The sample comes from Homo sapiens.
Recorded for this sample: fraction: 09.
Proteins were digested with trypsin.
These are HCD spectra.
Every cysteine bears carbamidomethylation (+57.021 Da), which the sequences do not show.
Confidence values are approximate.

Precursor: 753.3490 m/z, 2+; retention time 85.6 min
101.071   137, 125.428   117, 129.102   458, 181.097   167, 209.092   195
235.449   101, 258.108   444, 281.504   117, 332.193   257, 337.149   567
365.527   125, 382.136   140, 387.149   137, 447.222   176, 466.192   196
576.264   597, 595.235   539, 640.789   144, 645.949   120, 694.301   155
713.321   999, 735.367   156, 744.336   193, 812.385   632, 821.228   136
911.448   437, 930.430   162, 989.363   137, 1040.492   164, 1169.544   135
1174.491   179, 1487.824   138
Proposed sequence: (-17.03)-QPQEEVVHEDQGK
Estimated probability: 99%
Not ruled out: nothing close
Chemical formula: C63H96N18O25
Monoisotopic mass: 1504.6794 Da
Share of listed intensity explained: 86%
Protein: LIM domain only protein 7 (LMO7, Q8WWI1)
Residues: 1324-1336
Species: Homo sapiens
Explained peaks: 332.193: y3; 447.222: y4; 576.264: y5; 713.321: y6; 812.385: y7; 911.448: y8; 1040.492: y9; 1169.544: y10; 209.092: b2; 337.149: b3; 466.192: b4; 595.235: b5; 694.301: b6; 930.430: b8; 1174.491: b10; 129.102: y1-18; 640.789: y11-17(2+); 181.097: a2; 744.336: precursor-18(2+); 258.108: internal QE; 382.136: internal HED; 387.149: internal QEE; 101.071: Q immonium